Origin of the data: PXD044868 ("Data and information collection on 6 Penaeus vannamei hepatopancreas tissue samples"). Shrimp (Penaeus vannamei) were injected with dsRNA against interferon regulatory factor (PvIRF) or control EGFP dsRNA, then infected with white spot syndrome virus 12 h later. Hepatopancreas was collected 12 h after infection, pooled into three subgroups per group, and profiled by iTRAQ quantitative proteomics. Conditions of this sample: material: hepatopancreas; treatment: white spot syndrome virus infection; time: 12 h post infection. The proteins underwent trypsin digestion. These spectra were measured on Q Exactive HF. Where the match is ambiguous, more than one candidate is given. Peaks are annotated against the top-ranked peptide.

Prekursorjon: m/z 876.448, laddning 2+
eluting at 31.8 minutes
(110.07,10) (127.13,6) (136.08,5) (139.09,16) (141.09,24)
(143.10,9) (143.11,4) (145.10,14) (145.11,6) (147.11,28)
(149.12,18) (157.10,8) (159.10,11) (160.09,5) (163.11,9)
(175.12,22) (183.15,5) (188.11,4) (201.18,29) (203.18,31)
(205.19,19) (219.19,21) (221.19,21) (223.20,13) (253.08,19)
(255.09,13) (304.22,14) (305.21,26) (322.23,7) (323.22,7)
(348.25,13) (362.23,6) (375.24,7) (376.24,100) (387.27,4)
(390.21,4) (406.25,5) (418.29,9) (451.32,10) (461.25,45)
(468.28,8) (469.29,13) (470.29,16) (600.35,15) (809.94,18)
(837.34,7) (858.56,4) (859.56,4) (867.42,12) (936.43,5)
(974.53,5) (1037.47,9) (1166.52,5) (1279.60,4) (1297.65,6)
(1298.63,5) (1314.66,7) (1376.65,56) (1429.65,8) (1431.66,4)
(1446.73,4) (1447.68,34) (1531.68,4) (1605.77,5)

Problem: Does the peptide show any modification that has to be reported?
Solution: Yes, the peptide is modified: an iTRAQ 8-plex tag on the N-terminus and carbamidomethylation on C8.

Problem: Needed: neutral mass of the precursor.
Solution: From (m/z − 1.00728) × 2 we get 1750.881 Da.

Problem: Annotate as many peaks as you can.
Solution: y1 +R = 175.12 | y5 = 461.25 | y9 = 936.43 | y10 +T = 1037.47 | y11 +E = 1166.52 | y12 +L = 1279.60 | y13 +P = 1376.65

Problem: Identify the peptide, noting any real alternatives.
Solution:
1. [iTRAQ8plex]-APLETVTC[Carbamidomethyl]DGAASR 0.99

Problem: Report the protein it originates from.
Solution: Fibronectin type-III domain-containing protein (C7M84_003706, A0A423TME1), residues 158 to 171.

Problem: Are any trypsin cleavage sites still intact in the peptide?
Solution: Missed cleavages: none.

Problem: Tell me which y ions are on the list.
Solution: y1, y5, y9, y10, y11, y12 and y13.